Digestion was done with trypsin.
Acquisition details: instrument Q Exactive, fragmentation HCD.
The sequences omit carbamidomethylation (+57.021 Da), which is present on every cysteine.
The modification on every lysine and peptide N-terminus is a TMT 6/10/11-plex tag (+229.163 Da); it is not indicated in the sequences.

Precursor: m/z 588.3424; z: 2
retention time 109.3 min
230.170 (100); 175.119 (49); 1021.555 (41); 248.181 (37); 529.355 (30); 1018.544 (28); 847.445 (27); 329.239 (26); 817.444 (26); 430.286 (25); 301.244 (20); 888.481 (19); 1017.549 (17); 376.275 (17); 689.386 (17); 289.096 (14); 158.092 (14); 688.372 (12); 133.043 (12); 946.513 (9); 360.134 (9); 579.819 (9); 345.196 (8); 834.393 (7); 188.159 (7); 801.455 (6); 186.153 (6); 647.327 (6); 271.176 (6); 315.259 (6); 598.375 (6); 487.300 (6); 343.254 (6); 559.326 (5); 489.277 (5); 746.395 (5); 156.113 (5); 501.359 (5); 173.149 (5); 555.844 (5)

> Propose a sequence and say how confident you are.
VTVCQALR 0.99

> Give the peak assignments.
175.119: y1 | 487.300: y4 | 647.327: y5 | 746.395: y6 | 847.445: y7 | 329.239: b1 | 430.286: b2 | 529.355: b3 | 689.386: b4 | 817.444: b5 | 888.481: b6 | 158.092: y1-NH3 | 271.176: y2-NH3 | 301.244: a1 | 501.359: a3 | 289.096: internal CQ | 360.134: internal CQA | 133.043: imm(C(cam)) | 230.170: whole tag